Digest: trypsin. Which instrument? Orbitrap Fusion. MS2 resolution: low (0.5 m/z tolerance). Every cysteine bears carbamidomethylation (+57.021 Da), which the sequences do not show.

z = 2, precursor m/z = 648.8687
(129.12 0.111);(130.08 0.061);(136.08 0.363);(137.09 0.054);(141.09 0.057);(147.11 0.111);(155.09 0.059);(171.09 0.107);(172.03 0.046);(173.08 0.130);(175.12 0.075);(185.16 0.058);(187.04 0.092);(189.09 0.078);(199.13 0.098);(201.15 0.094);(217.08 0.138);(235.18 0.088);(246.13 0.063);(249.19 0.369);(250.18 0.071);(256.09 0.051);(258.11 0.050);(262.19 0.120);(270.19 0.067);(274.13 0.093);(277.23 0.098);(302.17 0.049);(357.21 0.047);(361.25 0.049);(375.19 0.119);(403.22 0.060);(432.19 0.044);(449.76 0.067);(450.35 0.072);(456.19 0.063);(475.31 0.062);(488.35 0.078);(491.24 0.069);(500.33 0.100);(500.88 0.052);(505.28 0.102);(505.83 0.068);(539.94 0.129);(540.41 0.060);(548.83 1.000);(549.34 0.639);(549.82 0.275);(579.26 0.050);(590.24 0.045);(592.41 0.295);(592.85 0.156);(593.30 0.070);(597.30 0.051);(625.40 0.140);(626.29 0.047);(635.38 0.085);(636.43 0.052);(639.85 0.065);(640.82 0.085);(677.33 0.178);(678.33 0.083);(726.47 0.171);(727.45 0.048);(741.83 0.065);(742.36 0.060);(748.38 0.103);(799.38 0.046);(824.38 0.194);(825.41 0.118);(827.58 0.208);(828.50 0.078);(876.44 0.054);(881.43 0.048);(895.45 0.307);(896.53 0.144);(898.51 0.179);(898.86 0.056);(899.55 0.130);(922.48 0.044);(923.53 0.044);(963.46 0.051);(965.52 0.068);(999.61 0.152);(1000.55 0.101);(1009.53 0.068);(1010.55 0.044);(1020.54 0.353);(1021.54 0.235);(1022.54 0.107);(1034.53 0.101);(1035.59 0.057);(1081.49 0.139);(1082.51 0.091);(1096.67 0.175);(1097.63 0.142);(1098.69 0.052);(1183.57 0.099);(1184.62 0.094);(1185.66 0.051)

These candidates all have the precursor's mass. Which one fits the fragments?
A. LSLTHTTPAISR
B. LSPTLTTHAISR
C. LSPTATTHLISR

Candidate C.

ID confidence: 99%
Matched peaks: 548.83 y10++; 592.41 y11++; 827.58 y7; 898.51 y8; 1096.67 y10; 726.47 y6; 999.61 y9; 1097.63 y10 iso1; 625.40 y5; 173.08 a2; 262.19 y2; 375.19 y3; 1000.55 y9 iso1; 500.33 y9++; 1183.57 y11; 201.15 b2; 488.35 y4; 828.50 y7 iso1; 175.12 y1; 270.19 a3; 449.76 y8++; 1035.59 b10; 881.43 y8-NH3; 727.45 y6 iso1; 626.29 y5 iso1; 357.21 y3-H2O; 922.48 b9